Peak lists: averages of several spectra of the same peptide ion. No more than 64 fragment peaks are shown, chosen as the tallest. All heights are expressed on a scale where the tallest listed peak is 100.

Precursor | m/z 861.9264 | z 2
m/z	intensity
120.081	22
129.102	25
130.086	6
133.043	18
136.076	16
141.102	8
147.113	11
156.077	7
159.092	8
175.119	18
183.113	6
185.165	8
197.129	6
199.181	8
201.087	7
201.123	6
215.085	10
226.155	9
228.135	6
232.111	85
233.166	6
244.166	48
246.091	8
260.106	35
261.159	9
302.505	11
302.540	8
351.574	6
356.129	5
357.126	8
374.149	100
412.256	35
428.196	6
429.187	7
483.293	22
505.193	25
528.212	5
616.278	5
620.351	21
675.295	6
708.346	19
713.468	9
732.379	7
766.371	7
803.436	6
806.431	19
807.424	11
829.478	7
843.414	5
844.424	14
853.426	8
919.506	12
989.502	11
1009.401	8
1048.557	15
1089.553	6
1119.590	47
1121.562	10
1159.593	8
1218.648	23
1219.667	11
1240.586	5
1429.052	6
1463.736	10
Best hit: C[+57.0215]VNMVAD[+14.0157]LWHAPAPK
Certainty: 99%
Runners-up: none in contention
Mods: carbamidomethylation on C1 and methylation on D7 | Bond coverage: 12 of 14 | Order not fixed by the main ion series: C1-V2, P12-A13
Fragment annotation:
b3	374.149
a2	232.111
y2	244.166
y10	1119.590
y4	412.256
b2	260.106
y1-H2O	129.102
b4	505.193
y5	483.293
y6	620.351
y7	806.431
a1	133.043
y9	1048.557
y8	919.506
y1	147.113
y7 13C	807.424
y13	1463.736
y2-H2O	226.155
imm(W)	159.092
int(NM)	246.091
b3-NH3	357.126
int(AD[+14.0157])	201.087
y13^2	732.379
b6	675.295
y1-NH3	130.086

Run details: The biological material was derived from Escherichia coli. The technique used to fragment the peptides was HCD.